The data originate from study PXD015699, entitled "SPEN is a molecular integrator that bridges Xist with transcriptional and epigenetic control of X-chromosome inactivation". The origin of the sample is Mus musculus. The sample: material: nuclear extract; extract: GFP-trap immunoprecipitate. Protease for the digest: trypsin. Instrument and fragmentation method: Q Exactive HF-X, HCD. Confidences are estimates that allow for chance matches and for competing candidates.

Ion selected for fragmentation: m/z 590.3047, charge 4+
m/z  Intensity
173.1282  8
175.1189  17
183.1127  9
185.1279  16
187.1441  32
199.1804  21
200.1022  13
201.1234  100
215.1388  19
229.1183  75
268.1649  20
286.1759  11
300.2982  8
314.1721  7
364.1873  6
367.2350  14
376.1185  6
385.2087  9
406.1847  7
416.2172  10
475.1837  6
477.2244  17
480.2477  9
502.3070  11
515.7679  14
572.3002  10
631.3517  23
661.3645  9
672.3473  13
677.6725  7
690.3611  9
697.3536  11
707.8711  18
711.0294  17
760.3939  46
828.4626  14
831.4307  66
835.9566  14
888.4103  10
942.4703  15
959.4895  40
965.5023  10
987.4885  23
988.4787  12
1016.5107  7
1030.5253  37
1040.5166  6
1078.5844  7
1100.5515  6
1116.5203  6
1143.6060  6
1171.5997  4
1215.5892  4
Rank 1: VEVDMEKIAAEIAQAEEQARK
Posterior probability: 0.99
PTMs: none; Elemental formula: C99H168N28O36S; Monoisotopic mass: 2357.1897 Da; Bonds covered: 12 of 20; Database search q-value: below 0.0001; Protein match: SWI/SNF-related matrix-associated actin-dependent regulator of chromatin subfamily E member 1 (Smarce1, O54941); Location: 278-298
Assigned peaks:
- 502.3070: y4
- 631.3517: y5
- 760.3939: y6
- 831.4307: y7
- 416.2172: y7++
- 959.4895: y8
- 480.2477: y8++
- 1030.5253: y9
- 515.7679: y9++
- 1143.6060: y10
- 572.3002: y10++
- 672.3473: y12++
- 707.8711: y13++
- 828.4626: y15++
- 677.6725: y18+++
- 229.1183: b2
- 1215.5892: b11
- 942.4703: y8-NH3
- 201.1234: a2
- 185.1279: int. IA
- 200.1022: int. AQ
- 314.1721: int. AEI
- 376.1185: int. DME
- 385.2087: int. IAAE
- 475.1837: int. EVDM